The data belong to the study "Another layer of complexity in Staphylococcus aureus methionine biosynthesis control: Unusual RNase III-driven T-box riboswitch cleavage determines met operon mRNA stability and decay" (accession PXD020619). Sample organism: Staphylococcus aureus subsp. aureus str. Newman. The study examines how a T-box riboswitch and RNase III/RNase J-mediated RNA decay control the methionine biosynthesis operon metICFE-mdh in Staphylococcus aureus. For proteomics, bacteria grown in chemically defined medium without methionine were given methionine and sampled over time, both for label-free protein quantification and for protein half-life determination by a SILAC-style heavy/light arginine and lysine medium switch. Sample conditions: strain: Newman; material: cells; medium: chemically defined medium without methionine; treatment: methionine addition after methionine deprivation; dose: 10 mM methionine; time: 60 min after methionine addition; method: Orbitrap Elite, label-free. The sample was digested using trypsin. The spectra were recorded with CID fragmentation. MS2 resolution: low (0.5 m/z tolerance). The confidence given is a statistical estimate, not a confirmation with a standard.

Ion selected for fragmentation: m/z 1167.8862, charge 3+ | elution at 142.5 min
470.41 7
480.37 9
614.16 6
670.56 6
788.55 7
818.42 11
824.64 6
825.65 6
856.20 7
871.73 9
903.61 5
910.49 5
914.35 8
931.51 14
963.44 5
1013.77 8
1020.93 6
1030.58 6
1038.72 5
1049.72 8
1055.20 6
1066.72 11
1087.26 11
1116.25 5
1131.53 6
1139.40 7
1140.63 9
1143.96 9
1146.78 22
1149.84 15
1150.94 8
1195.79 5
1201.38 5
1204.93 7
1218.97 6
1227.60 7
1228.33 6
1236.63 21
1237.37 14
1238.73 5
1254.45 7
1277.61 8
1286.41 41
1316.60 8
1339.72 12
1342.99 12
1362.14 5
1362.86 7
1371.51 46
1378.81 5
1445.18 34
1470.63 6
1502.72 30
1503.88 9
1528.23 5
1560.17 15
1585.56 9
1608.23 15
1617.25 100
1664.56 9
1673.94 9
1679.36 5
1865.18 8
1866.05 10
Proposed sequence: [+57.0215]-VLNDDFGLVEGLM[+15.9949]TTIHAYTGDQNTQDAPHR
Certainty: 0.65
Matched peaks: 1371.51 = y25^2+, 1286.41 = y23^2+, 1445.18 = y26^2+ or b26-H2O^2+, 1502.72 = y13, 1236.63 = y22^2+, 1560.17 = y28^2+, 931.51 = b8, 1339.72 = y12 or b24^2+, 1342.99 = y24^2+, 1087.26 = y19^2+, 818.42 = b7, 1066.72 = y9, 1143.96 = y20^2+, 1664.56 = b30^2+ or y30-H2O^2+, 1503.88 = y13 iso1, 480.37 = y4, 1013.77 = y18^2+, 1227.60 = y22-H2O^2+, 856.20 = y15^2+, 1030.58 = b9, 1238.73 = y11